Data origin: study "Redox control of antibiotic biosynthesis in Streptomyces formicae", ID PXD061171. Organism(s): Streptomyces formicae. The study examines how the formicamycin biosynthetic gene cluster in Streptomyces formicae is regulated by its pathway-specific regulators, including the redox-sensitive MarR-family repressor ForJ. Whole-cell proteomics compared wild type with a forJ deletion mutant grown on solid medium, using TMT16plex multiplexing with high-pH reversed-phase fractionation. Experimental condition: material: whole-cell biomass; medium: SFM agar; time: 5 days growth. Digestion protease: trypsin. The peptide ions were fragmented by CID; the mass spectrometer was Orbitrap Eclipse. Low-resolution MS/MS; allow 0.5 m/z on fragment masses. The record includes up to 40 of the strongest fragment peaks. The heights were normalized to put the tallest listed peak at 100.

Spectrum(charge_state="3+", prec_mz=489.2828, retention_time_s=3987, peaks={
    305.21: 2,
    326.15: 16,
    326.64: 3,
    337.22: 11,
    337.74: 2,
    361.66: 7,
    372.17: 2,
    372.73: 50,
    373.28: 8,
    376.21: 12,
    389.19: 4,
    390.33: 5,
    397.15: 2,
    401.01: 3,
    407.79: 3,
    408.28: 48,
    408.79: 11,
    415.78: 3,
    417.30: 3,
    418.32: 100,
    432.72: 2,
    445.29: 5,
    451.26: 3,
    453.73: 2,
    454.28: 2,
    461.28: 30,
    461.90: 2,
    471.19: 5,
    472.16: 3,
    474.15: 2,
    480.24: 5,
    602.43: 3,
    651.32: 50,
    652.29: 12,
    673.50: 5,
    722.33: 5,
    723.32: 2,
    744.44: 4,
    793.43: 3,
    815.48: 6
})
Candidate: [TMTpro]-AILAAAPYSER 0.99
Chemical formula: C60[13C]7H109N15[15N]2O19
Calculated monoisotopic mass: 1464.8261 Da
Bond coverage: 5 of 10
Protein match: Dienelactone hydrolase family (KY5_2047c, A0A291Q6E7)
Precursor neutral mass: 1464.827 Da
Fragment matches: {"326.15": "y5++", "337.22": "b4++", "361.66": "y6++", "372.73": "b5++", "376.21": "b1", "408.28": "b6++", "432.72": "y8++", "461.28": "a2", "602.43": "b3", "651.32": "y5", "652.29": "y5 iso1", "673.50": "b4", "722.33": "y6", "723.32": "y6 iso1", "744.44": "b5", "793.43": "y7", "815.48": "b6"}